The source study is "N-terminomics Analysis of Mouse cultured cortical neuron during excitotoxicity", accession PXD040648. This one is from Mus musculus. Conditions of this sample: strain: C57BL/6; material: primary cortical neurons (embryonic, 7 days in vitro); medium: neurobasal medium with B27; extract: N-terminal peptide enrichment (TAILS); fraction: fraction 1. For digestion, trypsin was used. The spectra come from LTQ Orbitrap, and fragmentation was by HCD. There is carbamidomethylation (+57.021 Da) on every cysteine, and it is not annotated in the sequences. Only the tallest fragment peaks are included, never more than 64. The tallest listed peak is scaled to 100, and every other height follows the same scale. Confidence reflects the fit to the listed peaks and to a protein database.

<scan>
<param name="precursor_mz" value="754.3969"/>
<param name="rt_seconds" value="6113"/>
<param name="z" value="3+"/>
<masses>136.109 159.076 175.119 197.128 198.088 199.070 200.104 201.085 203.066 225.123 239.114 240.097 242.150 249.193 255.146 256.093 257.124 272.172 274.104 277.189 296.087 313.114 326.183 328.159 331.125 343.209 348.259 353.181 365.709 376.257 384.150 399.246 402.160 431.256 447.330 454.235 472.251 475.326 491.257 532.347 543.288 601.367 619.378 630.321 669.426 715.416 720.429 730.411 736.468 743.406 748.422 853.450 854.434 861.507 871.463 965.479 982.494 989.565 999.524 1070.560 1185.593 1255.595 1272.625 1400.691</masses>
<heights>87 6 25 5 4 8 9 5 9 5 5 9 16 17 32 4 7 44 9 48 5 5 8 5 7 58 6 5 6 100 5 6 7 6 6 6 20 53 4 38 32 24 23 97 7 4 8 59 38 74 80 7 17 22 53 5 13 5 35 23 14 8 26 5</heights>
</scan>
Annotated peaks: 175.119 y1 +R | 272.172 y2 +P | 343.209 y3 +A | 472.251 y4 +E | 543.288 y5 +A | 630.321 y6 +S | 743.406 y7 +L | 871.463 y8 +Q | 999.524 y9 +Q | 1070.560 y10 +A | 1185.593 y11 +D | 1272.625 y12 +S | 1400.691 y13 +Q | 277.189 b2 +[Dimethyl:2H(4)]-ML | 376.257 b3 +V | 475.326 b4 +V | 532.347 b5 +G | 619.378 b6 +S | 748.422 b7 +E | 861.507 b8 +L | 989.565 b9 +Q | 255.146 y2-17 | 326.183 y3-17 | 853.450 y8-18 | 854.434 y8-17 | 982.494 y9-17 | 491.257 y9-18(2+) | 1255.595 y12-17 | 601.367 b6-18 | 730.411 b7-18 | 136.109 a1 | 249.193 a2 | 348.259 a3 | 447.330 a4 | 720.429 a7 | 159.076 internal SA | 200.104 internal AQ | 201.085 internal AE | 203.066 internal SD | 242.150 internal LQ | 256.093 internal GSE-18 | 257.124 internal QQ | 274.104 internal GSE | 313.114 internal QSD-18 | 328.159 internal AQQ | 331.125 internal QSD | 402.160 internal QSDA
Top hit: [Dimethyl:2H(4)]-MLVVGSELQSDAQQLSAEAPR, probability 90%
Mods: a deuterated dimethyl label on the N-terminus | Elemental formula: C95H157[2H]4N27O34S | Backbone bonds with an ion: 19 of 20 | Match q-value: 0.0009 | Observed mass: 2260.169 Da